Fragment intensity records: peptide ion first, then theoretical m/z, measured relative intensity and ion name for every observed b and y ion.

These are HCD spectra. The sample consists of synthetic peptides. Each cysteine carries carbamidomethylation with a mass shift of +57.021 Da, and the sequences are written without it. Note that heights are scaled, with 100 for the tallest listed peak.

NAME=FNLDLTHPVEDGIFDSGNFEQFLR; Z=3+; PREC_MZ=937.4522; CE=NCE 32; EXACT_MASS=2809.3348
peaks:
{175.119, 44} [y1]
{262.119, 92} [b2]
{288.203, 25} [y2]
{375.203, 10} [b3]
{420.224, 2} [y6++]
{421.214, 1} [b7++]
{435.271, 38} [y3]
{477.246, 2} [y7++]
{490.230, 13} [b4]
{549.272, 2} [y9++]
{563.330, 58} [y4]
{603.314, 3} [b5]
{641.309, 2} [b11++]
{669.820, 11} [b12++]
{680.320, 4} [y11++]
{692.373, 77} [y5]
{704.361, 10} [b6]
{726.362, 3} [b13++]
{839.441, 59} [y6]
{841.420, 38} [b7]
{938.473, 4} [b8]
{953.484, 41} [y7]
{985.468, 4} [y17++]
{986.458, 3} [b18++]
{1010.505, 81} [y8]
{1037.542, 11} [b9]
{1053.998, 5} [y18++]
{1097.537, 100} [y9]
{1161.063, 3} [y20++]
{1166.584, 12} [b10]
{1212.564, 96} [y10]
{1218.577, 5} [y21++]
{1275.119, 8} [y22++]
{1281.611, 13} [b11]
{1332.141, 2} [y23++]
{1338.632, 75} [b12]
{1359.633, 75} [y11]
{1451.717, 42} [b13]
{1472.717, 3} [y12]
{1529.738, 6} [y13]
{1598.785, 4} [b14]
{1644.765, 1} [y14]
{1713.812, 3} [b15]
{1969.929, 6} [y17]

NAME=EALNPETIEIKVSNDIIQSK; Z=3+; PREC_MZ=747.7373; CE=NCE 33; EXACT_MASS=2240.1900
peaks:
{147.113, 10} [y1]
{201.087, 71} [b2]
{234.145, 34} [y2]
{314.171, 19} [b3]
{362.203, 33} [y3]
{428.214, 5} [b4]
{475.287, 26} [y4]
{566.322, 7} [y10++]
{588.372, 18} [y5]
{622.864, 9} [y11++]
{687.385, 9} [y12++]
{703.398, 3} [y6]
{743.927, 4} [y13++]
{794.451, 24} [y14++]
{817.441, 10} [y7]
{858.973, 12} [y15++]
{904.473, 53} [y8]
{907.499, 100} [y16++]
{964.520, 17} [y17++]
{1003.542, 45} [y9]
{1004.534, 23} [b18++]
{1021.062, 4} [y18++]
{1131.637, 38} [y10]
{1244.721, 15} [y11]
{1373.763, 20} [y12]

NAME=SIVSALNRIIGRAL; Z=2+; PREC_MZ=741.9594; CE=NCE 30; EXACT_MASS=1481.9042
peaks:
{132.102, 14} [y1]
{201.123, 56} [b2]
{203.139, 15} [y2]
{300.192, 15} [b3]
{387.224, 7} [b4]
{416.262, 17} [y4]
{458.261, 10} [b5]
{529.346, 15} [y5]
{640.893, 100} [b12++]
{642.430, 20} [y6]
{676.412, 32} [b13++]
{841.489, 12} [b8]
{1067.657, 20} [b10]

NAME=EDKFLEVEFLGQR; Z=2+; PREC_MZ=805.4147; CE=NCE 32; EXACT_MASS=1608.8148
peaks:
{175.119, 11} [y1]
{245.077, 2} [b2]
{303.178, 2} [y2]
{360.199, 21} [y3]
{373.172, 13} [b3]
{473.283, 12} [y4]
{520.240, 37} [b4]
{620.352, 30} [y5]
{633.324, 14} [b5]
{683.380, 20} [y11++]
{740.893, 3} [y12++]
{749.394, 49} [y6]
{762.367, 7} [b6]
{848.462, 70} [y7]
{861.435, 4} [b7]
{977.505, 100} [y8]
{990.478, 1} [b8]
{1090.589, 100} [y9]
{1137.546, 1} [b9]
{1237.658, 61} [y10]
{1365.753, 2} [y11]

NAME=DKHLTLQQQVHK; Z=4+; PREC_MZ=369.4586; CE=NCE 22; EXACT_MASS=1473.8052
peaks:
{142.589, 3} [y2++]
{147.113, 26} [y1]
{191.098, 24} [b3++]
{192.124, 5} [y3++]
{213.791, 1} [y5+++]
{244.129, 9} [b2]
{247.640, 15} [b4++]
{256.153, 3} [y4++]
{256.477, 1} [y6+++]
{279.492, 4} [b7+++]
{284.172, 50} [y2]
{298.164, 23} [b5++]
{320.182, 4} [y5++]
{322.179, 14} [b8+++]
{327.854, 8} [y8+++]
{354.706, 43} [b6++]
{365.549, 21} [y9+++]
{381.188, 48} [b3]
{383.240, 56} [y3]
{384.212, 14} [y6++]
{411.235, 12} [y10+++]
{418.735, 45} [b7++]
{440.754, 60} [y7++]
{443.574, 17} [b11+++]
{453.933, 12} [y11+++]
{482.764, 52} [b8++]
{491.277, 100} [y8++]
{494.272, 37} [b4]
{511.299, 29} [y4]
{546.793, 17} [b9++]
{547.819, 14} [y9++]
{595.320, 10} [b5]
{596.328, 8} [b10++]
{616.349, 2} [y10++]
{639.357, 15} [y5]
{708.404, 4} [b6]
{767.416, 9} [y6]
{836.462, 4} [b7]
{880.500, 1} [y7]
{981.548, 1} [y8]

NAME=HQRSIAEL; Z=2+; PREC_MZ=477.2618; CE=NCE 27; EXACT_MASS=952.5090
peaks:
{132.102, 11} [y1]
{255.133, 3} [b4++]
{261.145, 3} [y2]
{266.125, 7} [b2]
{311.675, 12} [b5++]
{332.182, 2} [y3]
{347.193, 35} [b6++]
{411.714, 100} [b7++]
{422.226, 2} [b3]
{509.258, 2} [b4]
{622.342, 11} [b5]
{688.399, 16} [y6]
{693.379, 23} [b6]
{816.457, 40} [y7]
{822.422, 24} [b7]

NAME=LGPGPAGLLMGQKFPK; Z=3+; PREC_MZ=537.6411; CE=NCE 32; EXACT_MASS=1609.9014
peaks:
{147.113, 52} [y1]
{171.113, 35} [b2]
{244.166, 100} [y2]
{268.166, 9} [b3]
{325.187, 9} [b4]
{391.234, 20} [y3]
{418.228, 14} [y7++]
{474.770, 8} [y8++]
{493.277, 28} [b6]
{519.329, 14} [y4]
{550.298, 10} [b7]
{559.823, 19} [y10++]
{595.342, 14} [y11++]
{643.868, 94} [y12++]
{663.382, 13} [b8]
{672.379, 83} [y13++]
{704.409, 52} [y6]
{720.905, 60} [y14++]
{749.416, 85} [y15++]
{835.449, 45} [y7]
{948.534, 21} [y8]